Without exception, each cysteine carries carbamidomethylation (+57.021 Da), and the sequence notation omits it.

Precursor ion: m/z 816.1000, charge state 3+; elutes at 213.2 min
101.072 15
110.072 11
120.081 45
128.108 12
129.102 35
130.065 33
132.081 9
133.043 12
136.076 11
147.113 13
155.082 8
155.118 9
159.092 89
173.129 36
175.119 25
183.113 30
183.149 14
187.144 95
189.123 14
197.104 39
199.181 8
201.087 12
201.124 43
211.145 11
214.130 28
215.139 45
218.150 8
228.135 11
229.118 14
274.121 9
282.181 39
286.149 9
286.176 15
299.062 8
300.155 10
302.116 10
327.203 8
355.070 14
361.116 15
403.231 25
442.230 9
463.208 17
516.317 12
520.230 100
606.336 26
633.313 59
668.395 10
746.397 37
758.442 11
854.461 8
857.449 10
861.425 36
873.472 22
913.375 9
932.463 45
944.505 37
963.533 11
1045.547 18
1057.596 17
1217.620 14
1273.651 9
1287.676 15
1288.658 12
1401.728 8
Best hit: VTVMSTINPTKDLLADLIGCQR with an M+1 precursor
Estimated probability: 90%
Modified residues: only the fixed ones; Formula: C104H181N29O34S2; Bond coverage: 11 of 21
Fragment assignments: 101.07 Q immonium, 133.04 C(cam) immonium, 173.13 a(2), 175.12 y(1), 183.11 b(2)-H2O, 201.12 b(2), 282.18 b(3)-H2O, 286.15 y(2)-NH3, 300.16 int LAD, 327.20 int PTK, 442.23 int PTKD, 463.21 y(3), 520.23 y(4), 633.31 y(5), 668.40 int PTKDLL, 746.40 y(6), 857.45 y(15)++, 861.43 y(7), 932.46 y(8), 963.53 b(18)++, 1045.55 y(9), 1273.65 y(11)

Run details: Sample organism: Homo sapiens. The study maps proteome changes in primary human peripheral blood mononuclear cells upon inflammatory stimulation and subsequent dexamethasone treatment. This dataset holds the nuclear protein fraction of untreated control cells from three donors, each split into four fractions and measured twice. Conditions of this sample: material: peripheral blood mononuclear cells; treatment: untreated control; extract: nuclear proteins; method: Q Exactive LC-MS/MS. Digest: trypsin. Ions fragmented via HCD.